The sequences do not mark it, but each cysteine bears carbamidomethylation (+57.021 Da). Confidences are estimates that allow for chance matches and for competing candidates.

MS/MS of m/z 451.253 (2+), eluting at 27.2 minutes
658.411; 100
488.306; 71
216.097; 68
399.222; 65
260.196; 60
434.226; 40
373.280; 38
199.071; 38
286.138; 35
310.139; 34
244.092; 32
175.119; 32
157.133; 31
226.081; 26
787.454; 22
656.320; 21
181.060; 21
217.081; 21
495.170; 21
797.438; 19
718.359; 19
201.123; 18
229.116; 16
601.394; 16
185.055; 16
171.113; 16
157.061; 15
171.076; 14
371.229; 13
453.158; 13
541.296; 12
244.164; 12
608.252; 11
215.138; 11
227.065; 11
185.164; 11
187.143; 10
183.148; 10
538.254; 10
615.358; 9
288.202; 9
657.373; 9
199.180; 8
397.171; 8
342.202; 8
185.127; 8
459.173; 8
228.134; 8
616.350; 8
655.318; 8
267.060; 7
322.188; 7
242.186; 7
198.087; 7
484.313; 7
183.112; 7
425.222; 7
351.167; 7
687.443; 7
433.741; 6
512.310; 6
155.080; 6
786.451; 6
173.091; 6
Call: NEGIDLLK - 99%
Mods: none; Explained intensity: 46%; Backbone bonds with an ion: 6 of 7; Measured neutral mass: 900.491 Da
Peak identities:
658.411; 100 "y6"
488.306; 71 "y4"
216.097; 68 "a2"
399.222; 65 "internal GIDL"
260.196; 60 "y2"
434.226; 40 "unknown"
373.280; 38 "y3"
199.071; 38 "unknown"
286.138; 35 "internal GID"
310.139; 34 "unknown"
244.092; 32 "b2"
175.119; 32 "unknown"
157.133; 31 "unknown"
226.081; 26 "b2-H2O"
787.454; 22 "y7"
656.320; 21 "unknown"
181.060; 21 "unknown"
217.081; 21 "unknown"
495.170; 21 "unknown"
797.438; 19 "unknown"
718.359; 19 "unknown"
201.123; 18 "unknown"
229.116; 16 "unknown"
601.394; 16 "y5"
185.055; 16 "unknown"
171.113; 16 "unknown"
157.061; 15 "unknown"
171.076; 14 "unknown"
371.229; 13 "unknown"
453.158; 13 "unknown"
541.296; 12 "unknown"
244.164; 12 "unknown"
608.252; 11 "unknown"
215.138; 11 "unknown"
227.065; 11 "b2-NH3"
185.164; 11 "unknown"
187.143; 10 "unknown"
183.148; 10 "unknown"
538.254; 10 "unknown"
615.358; 9 "unknown"
288.202; 9 "unknown"
657.373; 9 "unknown"
199.180; 8 "unknown"
397.171; 8 "b4-NH3"
342.202; 8 "internal IDL"
185.127; 8 "unknown"
459.173; 8 "unknown"
228.134; 8 "unknown"
616.350; 8 "unknown"
655.318; 8 "unknown"
267.060; 7 "unknown"
322.188; 7 "unknown"
242.186; 7 "y2-H2O"
198.087; 7 "unknown"
484.313; 7 "unknown"
183.112; 7 "unknown"
425.222; 7 "unknown"
351.167; 7 "unknown"
687.443; 7 "unknown"
433.741; 6 "unknown"
512.310; 6 "unknown"
155.080; 6 "unknown"
786.451; 6 "unknown"
173.091; 6 "unknown"

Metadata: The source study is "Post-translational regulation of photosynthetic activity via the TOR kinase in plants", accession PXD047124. Sample: Nicotiana benthamiana. Experimental condition: material: leaf; treatment: biotin labelling; time: 30 min; extract: streptavidin enrichment of biotinylated proteins. Cleavage enzyme: trypsin. Instrument used: Q Exactive. Fragmentation used: HCD.